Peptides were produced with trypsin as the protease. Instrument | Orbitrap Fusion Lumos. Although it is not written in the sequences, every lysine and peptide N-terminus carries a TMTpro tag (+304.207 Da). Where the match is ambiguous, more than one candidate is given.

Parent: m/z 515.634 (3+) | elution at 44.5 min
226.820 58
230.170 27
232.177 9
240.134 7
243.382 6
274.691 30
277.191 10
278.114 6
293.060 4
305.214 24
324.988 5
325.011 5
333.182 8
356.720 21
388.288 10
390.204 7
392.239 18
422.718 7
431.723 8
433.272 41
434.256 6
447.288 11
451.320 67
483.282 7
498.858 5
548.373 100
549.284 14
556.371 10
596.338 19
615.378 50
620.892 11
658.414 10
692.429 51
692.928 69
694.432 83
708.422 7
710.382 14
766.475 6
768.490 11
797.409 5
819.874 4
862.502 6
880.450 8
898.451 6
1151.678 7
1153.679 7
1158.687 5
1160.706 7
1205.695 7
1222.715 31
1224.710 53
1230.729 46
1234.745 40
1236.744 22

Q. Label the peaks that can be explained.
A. y1 +K at 451.320 | y2 +P at 548.373 | y2²⁺ at 274.691 | b1 +Q at 433.272 | b2 +Y at 596.338 | b3 +N at 710.382 | b4 +S at 797.409 | b5 +T at 898.451 | b5-H2O at 880.450 | tag ion at 305.214

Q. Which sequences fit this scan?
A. QYNSTVPK
Estimated confidence: 0.99
Other possibilities: -